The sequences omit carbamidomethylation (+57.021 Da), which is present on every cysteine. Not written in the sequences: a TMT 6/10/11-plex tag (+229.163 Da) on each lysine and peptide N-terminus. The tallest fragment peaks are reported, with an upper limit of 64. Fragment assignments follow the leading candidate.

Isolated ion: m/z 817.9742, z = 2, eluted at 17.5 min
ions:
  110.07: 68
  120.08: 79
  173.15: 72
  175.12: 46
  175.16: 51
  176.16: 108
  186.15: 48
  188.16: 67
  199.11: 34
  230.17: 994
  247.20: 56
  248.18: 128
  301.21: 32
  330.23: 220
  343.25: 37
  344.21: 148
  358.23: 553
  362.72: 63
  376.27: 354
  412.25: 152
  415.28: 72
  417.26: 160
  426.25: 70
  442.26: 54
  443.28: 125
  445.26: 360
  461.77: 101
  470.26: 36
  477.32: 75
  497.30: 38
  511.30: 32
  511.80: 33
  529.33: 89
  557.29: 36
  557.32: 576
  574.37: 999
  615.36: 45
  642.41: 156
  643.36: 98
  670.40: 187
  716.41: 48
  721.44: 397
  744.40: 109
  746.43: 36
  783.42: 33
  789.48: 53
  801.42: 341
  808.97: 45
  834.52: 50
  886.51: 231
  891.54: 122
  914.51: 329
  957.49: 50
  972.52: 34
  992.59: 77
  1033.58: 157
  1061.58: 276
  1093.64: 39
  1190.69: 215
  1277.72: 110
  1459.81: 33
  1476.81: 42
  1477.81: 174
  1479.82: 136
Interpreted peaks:
* 376.27 = y1 +K
* 477.32 = y2 +T
* 574.37 = y3 +P
* 721.44 = y4 +F
* 834.52 = y5 +L
* 891.54 = y6 +G
* 992.59 = y7 +T
* 1093.64 = y8 +T
* 1190.69 = y9 +P
* 1277.72 = y10 +S
* 358.23 = b1 +Q
* 445.26 = b2 +S
* 643.36 = b4 +PT
* 744.40 = b5 +T
* 801.42 = b6 +G
* 914.51 = b7 +L
* 1061.58 = b8 +F
* 783.42 = b6-H2O
* 330.23 = a1
* 417.26 = a2
* 615.36 = a4
* 716.41 = a5
* 886.51 = a7
* 1033.58 = a8
* 808.97 = p-H2O^2
* 199.11 = internal-PT
* 470.26 = internal-PTTGL
* 120.08 = imm(F)
* 230.17 = tag ion
Candidate peptides:
#1 QSPTTGLFPTK - 99%
PTMs: only the fixed ones
Calculated monoisotopic mass: 1633.9445 Da
Explained intensity: 67%
Bond coverage: 10 of 10
Measured neutral mass: 1633.934 Da

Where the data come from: They suggest casein labelled with tandem mass tags (TMT) and measured in four runs, possibly as a method or standard test. Digestion protease: trypsin. Fragment ions were generated by HCD.